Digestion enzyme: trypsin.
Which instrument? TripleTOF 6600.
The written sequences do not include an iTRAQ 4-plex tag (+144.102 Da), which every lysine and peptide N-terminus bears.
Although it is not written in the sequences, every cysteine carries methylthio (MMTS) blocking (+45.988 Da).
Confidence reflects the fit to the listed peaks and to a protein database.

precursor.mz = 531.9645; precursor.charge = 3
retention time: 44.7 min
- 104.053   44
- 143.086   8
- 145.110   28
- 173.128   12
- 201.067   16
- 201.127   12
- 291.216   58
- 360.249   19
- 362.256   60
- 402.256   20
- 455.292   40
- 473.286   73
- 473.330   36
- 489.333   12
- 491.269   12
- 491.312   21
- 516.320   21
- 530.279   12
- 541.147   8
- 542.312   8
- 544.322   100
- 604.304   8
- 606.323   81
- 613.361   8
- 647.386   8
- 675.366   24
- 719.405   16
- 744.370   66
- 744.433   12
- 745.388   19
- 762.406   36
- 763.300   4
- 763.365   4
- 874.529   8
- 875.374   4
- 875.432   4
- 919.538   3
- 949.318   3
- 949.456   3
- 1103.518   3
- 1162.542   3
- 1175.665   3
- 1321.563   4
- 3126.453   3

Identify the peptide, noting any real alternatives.
#1 GLSAAMSLLDEAK, high

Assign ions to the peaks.
imm. M at 104.053 | whole tag at 145.110 | y1 at 291.216 | y2 at 362.256 | b4 at 473.286 | b5 at 544.322 | y4 at 606.323 | b6 at 675.366 | y5 at 719.405 | b7-H2O at 744.370 | b7 at 762.406 | y7 at 919.538